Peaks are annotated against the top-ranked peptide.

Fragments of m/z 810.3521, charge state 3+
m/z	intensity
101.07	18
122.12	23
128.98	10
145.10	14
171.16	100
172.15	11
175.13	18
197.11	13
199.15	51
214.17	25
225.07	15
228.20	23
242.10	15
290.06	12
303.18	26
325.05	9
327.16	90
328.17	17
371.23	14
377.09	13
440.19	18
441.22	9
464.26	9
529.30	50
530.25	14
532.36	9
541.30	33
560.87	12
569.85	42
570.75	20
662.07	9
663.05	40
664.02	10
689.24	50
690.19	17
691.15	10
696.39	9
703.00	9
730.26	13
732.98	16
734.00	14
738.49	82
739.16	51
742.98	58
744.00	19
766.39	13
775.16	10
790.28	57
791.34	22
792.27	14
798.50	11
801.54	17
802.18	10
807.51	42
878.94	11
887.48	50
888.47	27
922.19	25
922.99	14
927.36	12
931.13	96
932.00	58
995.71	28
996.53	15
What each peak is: 171.16 a2, 175.13 y1, 199.15 b2, 303.18 y3, 327.16 b3, 440.19 b4, 529.30 y5, 530.25 y5+i, 541.30 y10(2+), 569.85 y11(2+), 663.05 y12(2+), 689.24 y6, 690.19 y6+i, 742.98 y13(2+), 790.28 y7, 791.34 y7+i, 807.51 y14(2+), 887.48 y15(2+), 927.36 y8, 931.13 y16(2+), 995.71 y17(2+)
Matches:
1. VVQLESC[+57.0215]EC[+57.0215]WGPGHTC[+57.0215]PEGAR, very high
Modifications: carbamidomethylation on C7, carbamidomethylation on C9 and carbamidomethylation on C16
Elemental formula: C100H153N31O34S3
Theoretical neutral mass: 2428.0358 Da
Error: -0.6 ppm
Intensity explained: 55%
Bonds covered: 16 of 20
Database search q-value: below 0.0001
Order taken from the database: P12-G13, P17-E18, G19-A20

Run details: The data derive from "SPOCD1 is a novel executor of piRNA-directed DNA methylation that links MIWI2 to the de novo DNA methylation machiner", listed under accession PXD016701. The sample comes from Mus musculus. Recorded for this sample: material: foetal testis; time: embryonic day 16.5; genotype: wild type; treatment: benzonase; extract: anti-HA immunoprecipitation. Proteolytic enzyme: trypsin. Fragmentation was carried out by HCD, with Orbitrap Fusion Lumos as the instrument. Low-resolution MS/MS; allow 0.5 m/z on fragment masses.